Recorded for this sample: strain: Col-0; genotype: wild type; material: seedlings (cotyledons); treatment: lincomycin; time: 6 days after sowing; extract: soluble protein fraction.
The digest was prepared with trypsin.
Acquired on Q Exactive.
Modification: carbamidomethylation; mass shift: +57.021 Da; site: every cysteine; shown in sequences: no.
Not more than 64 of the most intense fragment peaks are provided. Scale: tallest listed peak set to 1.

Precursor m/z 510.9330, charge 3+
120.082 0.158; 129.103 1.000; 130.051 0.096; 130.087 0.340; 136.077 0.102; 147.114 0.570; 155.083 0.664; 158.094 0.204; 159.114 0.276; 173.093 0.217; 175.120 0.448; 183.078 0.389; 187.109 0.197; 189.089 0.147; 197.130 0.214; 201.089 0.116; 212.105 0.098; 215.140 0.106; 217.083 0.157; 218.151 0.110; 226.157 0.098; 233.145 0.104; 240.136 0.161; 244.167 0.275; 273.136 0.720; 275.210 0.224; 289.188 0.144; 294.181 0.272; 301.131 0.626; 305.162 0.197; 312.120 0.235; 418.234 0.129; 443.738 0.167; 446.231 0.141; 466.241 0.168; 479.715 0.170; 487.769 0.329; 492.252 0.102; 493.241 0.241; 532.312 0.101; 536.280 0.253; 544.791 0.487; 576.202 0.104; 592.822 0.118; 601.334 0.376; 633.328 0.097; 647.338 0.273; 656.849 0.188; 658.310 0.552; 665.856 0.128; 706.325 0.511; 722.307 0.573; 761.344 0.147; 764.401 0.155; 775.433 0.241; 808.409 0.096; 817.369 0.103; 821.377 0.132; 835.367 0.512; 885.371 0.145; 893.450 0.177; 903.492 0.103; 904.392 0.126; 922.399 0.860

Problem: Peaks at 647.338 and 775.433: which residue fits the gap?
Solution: Observed difference: 128.095. Matching residue: lysine (K). Residue mass: 128.095.

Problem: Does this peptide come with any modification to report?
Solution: The answer is no.

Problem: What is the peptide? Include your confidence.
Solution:
- EAELNAQKDQEKK (0.99)

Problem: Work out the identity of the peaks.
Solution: 129.10 y1-H2O, 130.09 y1-NH3, 147.11 y1, 173.09 a2, 183.08 b2-H2O, 201.09 b2, 275.21 y2, 312.12 b3-H2O, 443.74 y7-NH3(2+), 487.77 y8(2+), 532.31 y4, 536.28 y9-NH3(2+), 544.79 y9(2+), 592.82 y10-NH3(2+), 601.33 y10(2+), 647.34 y5, 656.85 y11-H2O(2+), 665.86 y11(2+), 775.43 y6, 903.49 y7